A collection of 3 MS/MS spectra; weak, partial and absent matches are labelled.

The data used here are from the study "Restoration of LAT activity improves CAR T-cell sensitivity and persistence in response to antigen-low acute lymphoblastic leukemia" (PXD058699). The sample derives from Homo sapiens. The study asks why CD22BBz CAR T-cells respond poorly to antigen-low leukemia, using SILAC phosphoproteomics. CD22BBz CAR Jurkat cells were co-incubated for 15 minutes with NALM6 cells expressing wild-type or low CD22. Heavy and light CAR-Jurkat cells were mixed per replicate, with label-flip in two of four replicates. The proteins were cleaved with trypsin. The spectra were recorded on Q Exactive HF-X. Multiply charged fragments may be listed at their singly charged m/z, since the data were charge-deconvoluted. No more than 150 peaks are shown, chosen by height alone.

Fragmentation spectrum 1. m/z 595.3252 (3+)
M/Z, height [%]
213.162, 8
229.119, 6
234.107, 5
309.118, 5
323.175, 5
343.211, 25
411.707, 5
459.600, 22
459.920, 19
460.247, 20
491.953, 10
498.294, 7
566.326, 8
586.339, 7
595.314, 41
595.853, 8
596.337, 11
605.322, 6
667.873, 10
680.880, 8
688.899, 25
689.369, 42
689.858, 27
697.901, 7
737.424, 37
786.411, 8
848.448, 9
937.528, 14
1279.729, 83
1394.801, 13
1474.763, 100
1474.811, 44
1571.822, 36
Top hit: VLPPPAGYVPIRT(ph)PAR (probable)
Protein: Splicing factor 3B subunit 1 (SF3B1, O75533); Species: Homo sapiens; Neutral mass: 1782.954 Da
Identified fragments:
343.211,y3 +PAR
605.322,y10++
689.369,y12++ +PA
1474.763,y13 +P
1571.822,y14 +P
786.411,y14++
213.162,b2 +VL
1279.729,y12-H3PO4
688.899,y13-H3PO4++
737.424,y14-H3PO4++
323.175,int PPAG

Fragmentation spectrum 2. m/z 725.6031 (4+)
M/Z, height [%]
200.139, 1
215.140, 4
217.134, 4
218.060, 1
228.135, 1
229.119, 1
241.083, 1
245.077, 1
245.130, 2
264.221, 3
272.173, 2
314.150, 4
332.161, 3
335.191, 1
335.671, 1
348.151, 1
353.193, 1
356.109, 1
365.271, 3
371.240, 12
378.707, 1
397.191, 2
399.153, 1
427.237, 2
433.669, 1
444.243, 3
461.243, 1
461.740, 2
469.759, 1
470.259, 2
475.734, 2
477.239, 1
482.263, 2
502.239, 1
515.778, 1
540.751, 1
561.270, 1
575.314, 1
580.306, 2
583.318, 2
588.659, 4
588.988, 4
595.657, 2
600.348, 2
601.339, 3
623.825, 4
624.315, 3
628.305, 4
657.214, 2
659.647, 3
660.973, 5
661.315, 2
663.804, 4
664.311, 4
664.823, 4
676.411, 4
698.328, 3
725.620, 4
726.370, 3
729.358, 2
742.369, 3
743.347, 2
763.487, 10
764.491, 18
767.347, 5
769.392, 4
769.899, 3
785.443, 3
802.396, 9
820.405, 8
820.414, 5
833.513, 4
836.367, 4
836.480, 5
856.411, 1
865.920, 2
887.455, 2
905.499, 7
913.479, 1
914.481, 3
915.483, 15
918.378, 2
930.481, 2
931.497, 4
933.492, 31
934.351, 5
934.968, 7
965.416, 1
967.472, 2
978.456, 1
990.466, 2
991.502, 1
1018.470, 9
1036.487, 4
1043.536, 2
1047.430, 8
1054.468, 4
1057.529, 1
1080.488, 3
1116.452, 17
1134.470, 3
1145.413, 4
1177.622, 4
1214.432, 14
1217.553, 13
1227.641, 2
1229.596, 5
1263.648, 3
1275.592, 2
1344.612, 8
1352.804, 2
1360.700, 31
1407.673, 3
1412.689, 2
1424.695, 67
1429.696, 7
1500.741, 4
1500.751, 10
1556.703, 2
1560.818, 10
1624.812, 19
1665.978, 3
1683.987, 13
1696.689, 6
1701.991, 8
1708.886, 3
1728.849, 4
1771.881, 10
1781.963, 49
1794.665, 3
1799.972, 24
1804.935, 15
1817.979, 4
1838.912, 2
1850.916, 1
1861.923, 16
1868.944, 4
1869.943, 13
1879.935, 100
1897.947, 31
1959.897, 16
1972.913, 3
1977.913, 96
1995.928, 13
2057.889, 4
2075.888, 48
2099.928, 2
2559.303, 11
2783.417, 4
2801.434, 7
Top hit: ELTNRHS(ph)LPFSLPSQM(ox)EPRPDVPR (uncertain); else ELT(ph)NRHSLPFSLPSQM(ox)EPRPDVPR (outside chance)
These differ only in where the modification sits.
Protein: E3 ubiquitin-protein ligase CBL (CBL, P22681); Species: Homo sapiens; Neutral mass: 2898.383 Da
Identified fragments, assuming the first:
272.173,y2 +PR
371.240,y3 +V
583.318,y5 +PD
836.480,y7 +PR
1424.695,y12
769.392,y13++ +L
1624.812,y14 +S
1771.881,y15 +F
1868.944,y16 +P
934.968,y16++
918.378,b7
1275.592,b10 +LPF
1263.648,y11-CH4SO
1360.700,y12-CH4SO
1407.673,y12-NH3
1560.818,y14-CH4SO
1804.935,y16-CH4SO
1850.916,y16-H2O
2559.303,y22-H3PO4
820.405,b7-H3PO4
933.492,b8-H3PO4
515.778,b9-H3PO4++
1177.622,b10-H3PO4
1344.612,b11-H2O
729.358,b12-H2O++
215.140,a2
769.899,y13++ M+1

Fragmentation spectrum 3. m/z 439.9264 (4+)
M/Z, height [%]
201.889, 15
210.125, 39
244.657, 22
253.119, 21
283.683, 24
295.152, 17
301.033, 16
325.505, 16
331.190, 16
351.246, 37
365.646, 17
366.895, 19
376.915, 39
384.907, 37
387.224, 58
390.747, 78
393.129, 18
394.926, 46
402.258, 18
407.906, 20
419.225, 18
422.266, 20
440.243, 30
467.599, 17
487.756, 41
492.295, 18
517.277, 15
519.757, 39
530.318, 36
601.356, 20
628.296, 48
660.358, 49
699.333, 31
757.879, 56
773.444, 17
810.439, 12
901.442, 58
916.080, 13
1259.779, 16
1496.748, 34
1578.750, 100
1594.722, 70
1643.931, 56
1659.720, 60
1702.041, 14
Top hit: S(ph)RS(ph)PMHYM(ox)YRPR (favoured); else S(ph)RS(ph)PM(ox)HYMYRPR (outside chance)
These differ only in where the modification sits.
Protein: Zinc finger protein 638 (ZNF638, Q14966); Species: Homo sapiens; Neutral mass: 1755.676 Da
Identified fragments, assuming the first:
901.442,y6
519.757,y7++ +H
393.129,b3-H3PO4